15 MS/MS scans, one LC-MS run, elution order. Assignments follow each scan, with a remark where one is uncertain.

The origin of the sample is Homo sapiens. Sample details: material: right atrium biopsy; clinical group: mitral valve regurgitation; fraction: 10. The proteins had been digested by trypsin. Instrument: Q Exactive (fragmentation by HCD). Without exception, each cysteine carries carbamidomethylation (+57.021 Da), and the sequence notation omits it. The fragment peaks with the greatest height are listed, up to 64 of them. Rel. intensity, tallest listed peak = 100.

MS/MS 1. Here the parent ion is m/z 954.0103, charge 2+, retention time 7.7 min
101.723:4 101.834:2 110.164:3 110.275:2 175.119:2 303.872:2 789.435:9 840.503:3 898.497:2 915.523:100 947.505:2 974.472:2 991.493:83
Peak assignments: -
Sequence: unknown

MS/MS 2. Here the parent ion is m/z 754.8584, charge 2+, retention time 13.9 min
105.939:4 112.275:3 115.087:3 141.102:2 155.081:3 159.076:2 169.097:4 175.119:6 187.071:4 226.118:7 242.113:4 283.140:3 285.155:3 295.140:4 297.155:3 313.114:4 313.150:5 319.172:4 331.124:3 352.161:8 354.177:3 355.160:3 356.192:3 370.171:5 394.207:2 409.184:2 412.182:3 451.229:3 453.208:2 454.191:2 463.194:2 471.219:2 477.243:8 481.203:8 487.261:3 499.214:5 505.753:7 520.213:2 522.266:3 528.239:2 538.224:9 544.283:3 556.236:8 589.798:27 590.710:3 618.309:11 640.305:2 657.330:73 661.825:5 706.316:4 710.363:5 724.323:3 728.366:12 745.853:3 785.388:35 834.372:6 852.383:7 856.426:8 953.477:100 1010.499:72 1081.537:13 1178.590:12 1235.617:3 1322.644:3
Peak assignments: -
Sequence: unidentified

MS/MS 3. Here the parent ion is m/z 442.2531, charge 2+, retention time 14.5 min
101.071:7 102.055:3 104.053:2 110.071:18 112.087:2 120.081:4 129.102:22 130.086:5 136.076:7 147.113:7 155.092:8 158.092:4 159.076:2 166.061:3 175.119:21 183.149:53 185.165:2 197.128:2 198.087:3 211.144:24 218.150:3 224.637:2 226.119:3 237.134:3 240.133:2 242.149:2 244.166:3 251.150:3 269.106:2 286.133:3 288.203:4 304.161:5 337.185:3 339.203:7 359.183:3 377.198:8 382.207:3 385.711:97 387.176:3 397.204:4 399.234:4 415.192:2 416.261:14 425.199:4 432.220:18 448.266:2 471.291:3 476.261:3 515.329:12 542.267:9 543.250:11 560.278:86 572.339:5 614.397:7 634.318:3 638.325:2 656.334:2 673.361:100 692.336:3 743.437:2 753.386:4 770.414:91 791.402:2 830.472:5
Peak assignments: 101.071 immonium Q; 102.055 immonium E; 112.087 immonium R-NH3; 158.092 y1-NH3; 175.119 y1; 183.149 a2; 211.144 b2; 242.149 int LQ; 304.161 y2; 337.185 y5²⁺; 339.203 int PLQ; 377.198 y6-NH3²⁺; 385.711 y6²⁺; 415.192 y3-NH3; 432.220 y3; 542.267 y4-H2O; 543.250 y4-NH3; 560.278 y4; 656.334 y5-NH3; 673.361 y5; 753.386 y6-NH3; 770.414 y6
Sequence: IPLQQER - 95%
Modifications: none | Precursor error: -0.8 ppm | Bond coverage: 6 of 6 | Species: Homo sapiens | Order not fixed by the main ion series: none

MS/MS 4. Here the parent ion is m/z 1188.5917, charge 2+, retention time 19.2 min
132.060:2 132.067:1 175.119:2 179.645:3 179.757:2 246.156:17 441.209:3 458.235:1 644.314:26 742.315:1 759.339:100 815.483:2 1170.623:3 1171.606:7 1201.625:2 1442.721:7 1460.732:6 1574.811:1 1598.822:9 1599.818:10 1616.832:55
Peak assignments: -
Sequence: no confident match

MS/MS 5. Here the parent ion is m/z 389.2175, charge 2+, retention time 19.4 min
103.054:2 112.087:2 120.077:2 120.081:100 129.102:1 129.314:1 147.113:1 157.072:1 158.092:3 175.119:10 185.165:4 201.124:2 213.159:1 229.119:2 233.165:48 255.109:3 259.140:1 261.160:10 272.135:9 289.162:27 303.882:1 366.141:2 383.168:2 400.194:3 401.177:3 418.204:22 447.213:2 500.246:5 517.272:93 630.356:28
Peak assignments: -
Sequence: no confident match

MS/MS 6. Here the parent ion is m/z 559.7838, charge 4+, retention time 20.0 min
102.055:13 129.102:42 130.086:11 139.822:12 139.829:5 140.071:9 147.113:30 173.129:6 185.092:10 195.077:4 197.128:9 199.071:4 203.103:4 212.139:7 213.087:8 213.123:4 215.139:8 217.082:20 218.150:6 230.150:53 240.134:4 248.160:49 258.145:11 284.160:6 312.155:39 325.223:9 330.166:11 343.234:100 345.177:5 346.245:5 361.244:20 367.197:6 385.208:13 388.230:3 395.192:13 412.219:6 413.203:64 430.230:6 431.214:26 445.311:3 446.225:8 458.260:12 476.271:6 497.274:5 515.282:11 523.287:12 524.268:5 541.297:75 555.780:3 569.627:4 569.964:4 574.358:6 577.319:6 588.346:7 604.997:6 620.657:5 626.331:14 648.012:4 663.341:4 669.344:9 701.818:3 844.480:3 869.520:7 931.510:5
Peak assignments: -
Sequence: no reliable match

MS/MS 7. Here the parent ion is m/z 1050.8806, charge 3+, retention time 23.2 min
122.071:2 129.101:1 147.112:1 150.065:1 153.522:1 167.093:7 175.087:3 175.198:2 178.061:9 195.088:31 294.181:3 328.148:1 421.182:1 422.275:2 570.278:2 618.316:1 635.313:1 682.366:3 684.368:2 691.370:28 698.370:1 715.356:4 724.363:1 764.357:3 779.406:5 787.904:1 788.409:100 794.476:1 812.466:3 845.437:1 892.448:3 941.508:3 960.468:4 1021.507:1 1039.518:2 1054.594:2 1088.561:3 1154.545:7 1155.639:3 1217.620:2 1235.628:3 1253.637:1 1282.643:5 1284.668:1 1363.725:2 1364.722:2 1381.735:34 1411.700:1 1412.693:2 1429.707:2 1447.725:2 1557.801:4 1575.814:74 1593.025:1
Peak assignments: -
Sequence: unidentified

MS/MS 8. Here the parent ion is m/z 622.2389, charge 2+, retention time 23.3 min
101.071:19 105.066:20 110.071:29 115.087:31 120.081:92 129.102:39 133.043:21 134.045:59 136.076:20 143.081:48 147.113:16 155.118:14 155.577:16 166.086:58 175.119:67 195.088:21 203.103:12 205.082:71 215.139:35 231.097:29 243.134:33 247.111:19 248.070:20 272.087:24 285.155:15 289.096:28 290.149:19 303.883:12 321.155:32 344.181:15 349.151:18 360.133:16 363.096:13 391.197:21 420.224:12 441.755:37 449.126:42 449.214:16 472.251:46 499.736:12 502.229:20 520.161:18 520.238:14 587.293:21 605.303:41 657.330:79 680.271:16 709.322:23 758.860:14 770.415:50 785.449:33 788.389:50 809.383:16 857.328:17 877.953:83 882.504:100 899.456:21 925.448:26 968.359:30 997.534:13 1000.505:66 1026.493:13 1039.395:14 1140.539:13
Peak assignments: -
Sequence: unassigned
A peptide near this m/z would explain some peaks: LETELGQPAER [z=2] - 175.119 y1; 243.134 b2; 344.181 b3; 472.251 y4; 657.330 y6; 770.415 y7; 899.456 y8; 1000.505 y9

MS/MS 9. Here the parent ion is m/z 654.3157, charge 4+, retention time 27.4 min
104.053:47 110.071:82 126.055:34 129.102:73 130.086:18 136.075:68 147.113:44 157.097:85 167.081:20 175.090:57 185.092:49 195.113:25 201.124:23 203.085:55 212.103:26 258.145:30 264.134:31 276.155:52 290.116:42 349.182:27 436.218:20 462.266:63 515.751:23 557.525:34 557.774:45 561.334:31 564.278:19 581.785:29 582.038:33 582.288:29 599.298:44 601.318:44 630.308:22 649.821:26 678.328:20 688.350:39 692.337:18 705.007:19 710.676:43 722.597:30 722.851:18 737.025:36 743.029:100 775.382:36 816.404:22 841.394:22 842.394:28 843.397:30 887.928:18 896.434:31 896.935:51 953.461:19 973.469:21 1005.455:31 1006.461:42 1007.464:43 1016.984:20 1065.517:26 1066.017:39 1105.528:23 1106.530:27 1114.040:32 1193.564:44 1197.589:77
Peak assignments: -
Sequence: unassigned

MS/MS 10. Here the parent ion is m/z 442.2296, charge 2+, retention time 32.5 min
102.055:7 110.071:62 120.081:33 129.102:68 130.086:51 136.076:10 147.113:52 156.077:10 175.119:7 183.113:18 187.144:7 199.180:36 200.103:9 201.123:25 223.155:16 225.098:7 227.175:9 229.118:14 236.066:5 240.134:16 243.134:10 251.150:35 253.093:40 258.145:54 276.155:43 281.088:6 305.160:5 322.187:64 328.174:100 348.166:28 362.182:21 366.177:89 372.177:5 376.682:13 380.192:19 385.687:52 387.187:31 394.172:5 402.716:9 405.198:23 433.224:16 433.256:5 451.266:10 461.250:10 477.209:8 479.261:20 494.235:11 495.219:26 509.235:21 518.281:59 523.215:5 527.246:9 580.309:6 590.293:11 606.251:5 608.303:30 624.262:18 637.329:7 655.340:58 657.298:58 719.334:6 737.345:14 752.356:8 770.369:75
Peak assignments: 102.055 immonium E; 110.071 immonium H; 129.102 y1-H2O; 130.086 y1-NH3; 147.113 y1; 223.155 a2; 251.150 b2; 348.166 b3-H2O; 366.177 b3; 372.177 int EEI; 433.224 parent-H2O²⁺; 477.209 b4-H2O; 495.219 b4; 518.281 y4; 606.251 b5-H2O; 624.262 b5; 719.334 b6-H2O; 737.345 b6
Sequence: HLDEEIK - 55%

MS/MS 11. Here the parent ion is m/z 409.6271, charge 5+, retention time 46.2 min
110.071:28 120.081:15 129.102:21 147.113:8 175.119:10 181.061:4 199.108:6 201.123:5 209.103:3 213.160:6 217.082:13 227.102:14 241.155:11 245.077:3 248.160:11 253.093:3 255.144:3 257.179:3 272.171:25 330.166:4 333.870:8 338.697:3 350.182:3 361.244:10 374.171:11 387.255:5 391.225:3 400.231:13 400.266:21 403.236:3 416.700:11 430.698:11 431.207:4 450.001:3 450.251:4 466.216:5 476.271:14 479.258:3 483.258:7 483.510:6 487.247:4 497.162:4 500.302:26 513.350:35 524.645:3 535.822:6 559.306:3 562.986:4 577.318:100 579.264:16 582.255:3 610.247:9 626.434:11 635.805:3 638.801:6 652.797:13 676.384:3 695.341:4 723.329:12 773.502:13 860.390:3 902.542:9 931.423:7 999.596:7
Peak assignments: -
Sequence: no reliable match

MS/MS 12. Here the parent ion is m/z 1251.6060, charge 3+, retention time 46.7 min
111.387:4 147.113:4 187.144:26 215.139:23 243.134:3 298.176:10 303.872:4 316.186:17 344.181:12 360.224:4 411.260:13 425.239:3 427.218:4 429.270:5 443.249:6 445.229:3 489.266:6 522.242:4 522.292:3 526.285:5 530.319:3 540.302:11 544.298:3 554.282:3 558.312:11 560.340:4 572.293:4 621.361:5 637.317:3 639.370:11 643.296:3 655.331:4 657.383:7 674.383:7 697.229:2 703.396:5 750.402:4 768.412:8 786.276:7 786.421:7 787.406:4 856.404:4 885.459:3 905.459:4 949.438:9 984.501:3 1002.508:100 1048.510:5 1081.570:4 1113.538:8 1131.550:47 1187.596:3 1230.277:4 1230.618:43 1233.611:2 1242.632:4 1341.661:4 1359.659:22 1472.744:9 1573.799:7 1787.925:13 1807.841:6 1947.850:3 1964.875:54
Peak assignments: -
Sequence: not identified

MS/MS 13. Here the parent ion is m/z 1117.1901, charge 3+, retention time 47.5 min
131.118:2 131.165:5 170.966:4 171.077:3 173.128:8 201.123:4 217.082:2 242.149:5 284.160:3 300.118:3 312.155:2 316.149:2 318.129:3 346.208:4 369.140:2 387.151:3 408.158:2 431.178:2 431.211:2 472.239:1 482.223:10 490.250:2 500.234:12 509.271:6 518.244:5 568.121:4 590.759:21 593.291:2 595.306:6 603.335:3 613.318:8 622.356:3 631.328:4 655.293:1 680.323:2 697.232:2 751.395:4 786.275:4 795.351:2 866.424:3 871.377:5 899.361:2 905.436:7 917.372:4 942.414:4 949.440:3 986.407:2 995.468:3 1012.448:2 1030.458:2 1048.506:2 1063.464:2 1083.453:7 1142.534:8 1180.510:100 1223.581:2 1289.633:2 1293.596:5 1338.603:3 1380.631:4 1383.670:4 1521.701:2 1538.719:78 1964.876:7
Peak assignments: -
Sequence: not identified

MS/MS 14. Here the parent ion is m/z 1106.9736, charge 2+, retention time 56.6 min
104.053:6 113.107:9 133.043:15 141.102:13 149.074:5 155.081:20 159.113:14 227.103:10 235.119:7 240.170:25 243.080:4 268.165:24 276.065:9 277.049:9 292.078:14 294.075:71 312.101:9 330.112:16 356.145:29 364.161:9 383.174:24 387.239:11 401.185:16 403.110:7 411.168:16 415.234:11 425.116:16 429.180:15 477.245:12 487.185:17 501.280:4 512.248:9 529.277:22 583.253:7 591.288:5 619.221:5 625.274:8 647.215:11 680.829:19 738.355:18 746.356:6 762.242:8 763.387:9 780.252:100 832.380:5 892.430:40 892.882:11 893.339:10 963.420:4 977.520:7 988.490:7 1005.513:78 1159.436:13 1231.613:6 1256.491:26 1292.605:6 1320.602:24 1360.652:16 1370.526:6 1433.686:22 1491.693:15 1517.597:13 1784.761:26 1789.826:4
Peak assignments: 104.053 immonium M; 133.043 immonium C(cam); 155.081 int PG; 227.103 int PE; 235.119 int PH; 243.080 b2; 268.165 int PGI; 276.065 y2-H2O; 292.078 int MC; 294.075 y2; 312.101 b3-H2O; 330.112 b3; 356.145 int PEE; 364.161 int PHE; 401.185 a4; 411.168 b4-H2O; 415.234 int PGIF; 425.116 y3; 429.180 b4; 477.245 int PHEI; 487.185 int PEEM; 529.277 int PGIFN; 583.253 b6; 647.215 int PEEMC; 762.242 y6-H2O; 780.252 y6; 892.882 y15²⁺; 893.339 y7; 1159.436 y9; 1256.491 y10; 1292.605 a12; 1320.602 b12; 1370.526 y11; 1433.686 b13; 1517.597 y12; 1784.761 y15
Sequence: [-17.0265]-QMSVPGIFNPHEIPEEMCD - 99%
Modifications: cyclisation to pyroglutamate on the N-terminus | Precursor error: +2.3 ppm | Bond coverage: 12 of 18 | Species: Homo sapiens | Order not fixed by the main ion series: Q1-M2, P5-G6, H11-E12, P14-E16, C18-D19

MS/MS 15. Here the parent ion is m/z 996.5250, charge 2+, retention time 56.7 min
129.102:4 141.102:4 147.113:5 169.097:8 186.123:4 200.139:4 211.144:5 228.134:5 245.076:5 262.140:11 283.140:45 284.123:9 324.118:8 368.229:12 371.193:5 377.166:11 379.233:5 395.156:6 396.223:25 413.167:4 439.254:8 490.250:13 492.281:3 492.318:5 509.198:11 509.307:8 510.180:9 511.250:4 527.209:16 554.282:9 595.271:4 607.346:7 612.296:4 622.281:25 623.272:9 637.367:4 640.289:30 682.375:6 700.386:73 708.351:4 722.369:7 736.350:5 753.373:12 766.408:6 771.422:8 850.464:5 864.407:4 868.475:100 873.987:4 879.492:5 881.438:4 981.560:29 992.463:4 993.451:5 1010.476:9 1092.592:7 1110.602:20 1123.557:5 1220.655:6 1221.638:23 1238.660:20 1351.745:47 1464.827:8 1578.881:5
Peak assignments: -
Sequence: none found